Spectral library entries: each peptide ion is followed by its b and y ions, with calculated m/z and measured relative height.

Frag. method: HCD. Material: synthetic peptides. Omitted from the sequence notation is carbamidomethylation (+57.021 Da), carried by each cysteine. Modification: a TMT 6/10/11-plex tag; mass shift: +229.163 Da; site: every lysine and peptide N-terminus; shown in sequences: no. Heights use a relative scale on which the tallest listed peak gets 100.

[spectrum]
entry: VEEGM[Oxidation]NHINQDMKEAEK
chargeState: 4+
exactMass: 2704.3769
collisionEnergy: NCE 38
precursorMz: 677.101
mz|Intensity|label
329.239|49|b1
376.276|60|y1
458.281|54|b2
505.318|26|y2
521.745|5|b7(2+)
531.832|11|y5(2+)
576.355|43|y3
587.324|57|b3
597.352|33|y6(2+)
644.345|100|b4
654.865|9|y7(2+)
705.398|30|y4
718.895|11|y8(2+)
775.916|33|y9(2+)
777.377|4|b16(3+)
791.381|20|b5
832.458|12|y10(2+)
905.424|20|b6

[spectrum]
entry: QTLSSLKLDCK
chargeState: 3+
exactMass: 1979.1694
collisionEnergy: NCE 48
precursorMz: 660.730
mz|Intensity|label
358.229|100|b1
376.276|39|y1
459.276|69|b2
536.306|87|y2
561.341|6|y5(2+)
572.361|36|b3
651.333|27|y3
659.393|35|b4
722.942|7|b9(2+)
746.425|32|b5
764.417|21|y4
859.509|14|b6

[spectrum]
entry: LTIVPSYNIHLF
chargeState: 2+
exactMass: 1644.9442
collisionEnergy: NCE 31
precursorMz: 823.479
mz|Intensity|label
166.086|1|y1
279.170|3|y2
343.254|12|b1
416.229|42|y3
444.302|9|b2
529.313|3|y4
557.386|24|b3
643.356|3|y5
656.454|100|b4
684.398|83|b10(2+)
740.940|30|b11(2+)
753.507|1|b5
806.420|2|y6
840.539|10|b6
990.504|7|y8
1003.603|8|b7
1117.646|38|b8
1230.729|52|b9
1303.704|2|y11

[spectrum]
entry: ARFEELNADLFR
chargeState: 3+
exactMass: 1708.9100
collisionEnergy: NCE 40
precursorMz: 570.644
mz|Intensity|label
175.119|59|y1
229.158|13|b2(2+)
301.207|5|b1
302.692|2|b3(2+)
322.187|9|y2
367.213|15|b4(2+)
431.735|25|b5(2+)
435.271|64|y3
457.308|2|b2
488.277|8|b6(2+)
545.298|33|b7(2+)
550.298|13|y4
580.817|11|b8(2+)
621.336|16|y5
638.330|100|b9(2+)
694.872|5|b10(2+)
733.419|2|b4
735.378|21|y6
768.406|3|b11(2+)
848.462|9|y7
862.462|4|b5
975.546|2|b6
977.505|6|y8
1089.589|2|b7
1106.548|2|y9
1253.616|2|y10
1275.653|5|b9

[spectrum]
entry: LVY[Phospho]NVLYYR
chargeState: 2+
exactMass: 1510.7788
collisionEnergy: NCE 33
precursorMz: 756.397
mz|Intensity|label
175.119|100|y1
338.182|49|y2
343.254|92|b1
442.323|40|b2
501.246|69|y3
585.273|2|y8(2+)
614.330|25|y4
685.352|12|b3
713.398|11|y5
799.395|35|b4
827.441|8|y6
898.464|69|b5
1011.548|73|b6
1070.471|19|y7
1169.539|39|y8
1174.611|30|b7
1337.674|22|b8

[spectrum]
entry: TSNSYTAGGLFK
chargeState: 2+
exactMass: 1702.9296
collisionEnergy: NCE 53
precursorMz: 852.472
mz|Intensity|label
331.218|100|b1
376.276|62|y1
418.250|66|b2
523.344|26|y2
532.293|86|b3
619.325|59|b4
636.428|5|y3
693.450|2|y4
750.471|4|y5
782.388|19|b5
821.508|3|y6
883.436|10|b6
954.473|3|b7
1011.494|5|b8
1068.516|3|b9

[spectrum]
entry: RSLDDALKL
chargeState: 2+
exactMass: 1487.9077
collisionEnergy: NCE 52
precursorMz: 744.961
mz|Intensity|label
351.211|5|b4(2+)
386.271|85|b1
408.724|18|b5(2+)
473.303|24|b2
489.360|34|y2
586.387|29|b3
602.444|10|y3
673.481|12|y4
701.414|100|b4
816.441|89|b5
887.478|8|b6

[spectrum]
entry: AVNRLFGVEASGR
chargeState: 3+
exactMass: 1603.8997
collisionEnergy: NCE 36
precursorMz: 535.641
mz|Intensity|label
175.119|45|y1
232.140|7|y2
301.207|27|b1
309.664|1|y6(2+)
319.172|10|y3
335.714|54|b4(2+)
390.210|64|y4
392.256|5|b5(2+)
400.276|40|b2
411.709|1|y8(2+)
465.790|9|b6(2+)
494.301|16|b7(2+)
514.319|21|b3
519.252|52|y5
543.835|31|b8(2+)
546.301|5|y10(2+)
603.323|7|y11(2+)
608.356|100|b9(2+)
618.321|21|y6
643.875|46|b10(2+)
652.857|18|y12(2+)
675.342|98|y7
687.391|43|b11(2+)
715.901|45|b12(2+)
822.410|76|y8
935.495|43|y9
987.594|3|b7
1215.705|2|b9

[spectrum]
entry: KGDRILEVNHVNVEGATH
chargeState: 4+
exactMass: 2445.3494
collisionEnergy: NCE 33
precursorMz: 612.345
mz|Intensity|label
156.077|81|y1
257.124|18|y2
294.218|1|b1(2+)
328.162|3|y3
380.242|4|b3(2+)
385.183|12|y4
424.268|3|b7(3+)
457.290|2|b8(3+)
458.292|3|b4(2+)
482.236|3|y9(2+)
495.305|19|b9(3+)
514.226|9|y5
540.991|50|b10(3+)
574.014|12|b11(3+)
612.028|31|b12(3+)
613.294|10|y6
635.898|12|b7(2+)
645.051|7|b13(3+)
685.432|9|b8(2+)
688.065|5|b14(3+)
707.072|9|b15(3+)
727.337|21|y7
730.751|4|b16(3+)
742.453|100|b9(2+)
759.477|3|b3
764.434|4|b17(3+)
810.983|15|b10(2+)
826.405|6|y8
860.517|3|b11(2+)
917.539|1|b12(2+)

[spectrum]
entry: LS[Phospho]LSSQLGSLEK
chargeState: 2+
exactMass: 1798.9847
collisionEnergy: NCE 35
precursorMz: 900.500
mz|Intensity|label
343.254|56|b1
376.276|100|y1
505.318|31|y2
510.253|5|b2
618.402|18|y3
705.434|16|y4
762.456|51|y5
875.540|29|y6
1090.631|15|y8
1177.663|20|y9
1290.747|10|y10

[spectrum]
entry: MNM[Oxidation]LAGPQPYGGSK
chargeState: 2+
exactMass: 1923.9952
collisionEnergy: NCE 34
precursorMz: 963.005
mz|Intensity|label
361.211|23|b1
376.276|41|y1
463.308|15|y2
475.254|28|b2
520.329|19|y3
531.793|1|y8(2+)
560.303|2|y9(2+)
577.351|43|y4
622.289|17|b3
735.373|20|b4
740.414|9|y5
806.410|23|b5
837.467|100|y6
863.432|15|b6
965.525|4|y7
1062.578|23|y8
1088.543|12|b8
1119.600|42|y9
1190.637|20|y10
1303.721|5|y11
1348.659|1|b10